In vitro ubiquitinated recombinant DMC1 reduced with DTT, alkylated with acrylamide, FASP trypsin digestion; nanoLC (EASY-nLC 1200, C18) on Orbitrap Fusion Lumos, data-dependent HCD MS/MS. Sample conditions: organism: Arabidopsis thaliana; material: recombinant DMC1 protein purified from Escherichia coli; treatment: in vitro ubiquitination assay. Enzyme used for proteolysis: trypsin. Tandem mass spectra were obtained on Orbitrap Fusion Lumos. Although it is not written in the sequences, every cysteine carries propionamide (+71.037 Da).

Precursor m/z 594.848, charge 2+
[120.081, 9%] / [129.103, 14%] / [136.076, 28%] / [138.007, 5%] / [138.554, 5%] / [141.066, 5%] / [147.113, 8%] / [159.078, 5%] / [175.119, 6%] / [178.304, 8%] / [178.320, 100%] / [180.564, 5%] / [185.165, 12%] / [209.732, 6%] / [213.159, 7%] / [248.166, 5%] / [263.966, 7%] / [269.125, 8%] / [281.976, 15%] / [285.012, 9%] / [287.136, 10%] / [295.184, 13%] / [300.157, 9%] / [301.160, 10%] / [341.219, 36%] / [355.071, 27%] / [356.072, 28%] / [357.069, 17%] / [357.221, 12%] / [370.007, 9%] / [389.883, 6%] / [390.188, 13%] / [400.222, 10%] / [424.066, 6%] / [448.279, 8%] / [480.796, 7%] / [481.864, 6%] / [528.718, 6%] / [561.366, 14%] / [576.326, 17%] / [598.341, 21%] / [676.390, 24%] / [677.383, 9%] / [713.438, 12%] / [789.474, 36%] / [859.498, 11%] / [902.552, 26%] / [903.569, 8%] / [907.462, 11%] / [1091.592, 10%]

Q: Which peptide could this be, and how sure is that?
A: ASQLLDISLTK - 99%

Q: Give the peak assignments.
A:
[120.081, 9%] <none> / [129.103, 14%] <y1-H2O> / [136.076, 28%] <none> / [138.007, 5%] <none> / [138.554, 5%] <none> / [141.066, 5%] <b2-H2O> / [147.113, 8%] <y1> / [159.078, 5%] <b2> / [175.119, 6%] <none> / [178.304, 8%] <none> / [178.320, 100%] <none> / [180.564, 5%] <none> / [185.165, 12%] <none> / [209.732, 6%] <none> / [213.159, 7%] <none> / [248.166, 5%] <none> / [263.966, 7%] <none> / [269.125, 8%] <b3-H2O> / [281.976, 15%] <none> / [285.012, 9%] <none> / [287.136, 10%] <b3> / [295.184, 13%] <none> / [300.157, 9%] <none> / [301.160, 10%] <none> / [341.219, 36%] <none> / [355.071, 27%] <none> / [356.072, 28%] <none> / [357.069, 17%] <none> / [357.221, 12%] <none> / [370.007, 9%] <none> / [389.883, 6%] <none> / [390.188, 13%] <none> / [400.222, 10%] <b4> / [424.066, 6%] <none> / [448.279, 8%] <y4> / [480.796, 7%] <none> / [481.864, 6%] <none> / [528.718, 6%] <none> / [561.366, 14%] <y5> / [576.326, 17%] <none> / [598.341, 21%] <none> / [676.390, 24%] <y6> / [677.383, 9%] <none> / [713.438, 12%] <none> / [789.474, 36%] <y7> / [859.498, 11%] <none> / [902.552, 26%] <y8> / [903.569, 8%] <none> / [907.462, 11%] <none> / [1091.592, 10%] <none>

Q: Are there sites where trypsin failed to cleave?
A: Zero missed sites.

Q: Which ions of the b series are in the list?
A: b2, b3 and b4.

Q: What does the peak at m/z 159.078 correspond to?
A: m/z 159.078 is b2: the first 2 residues (AS), charge 1+.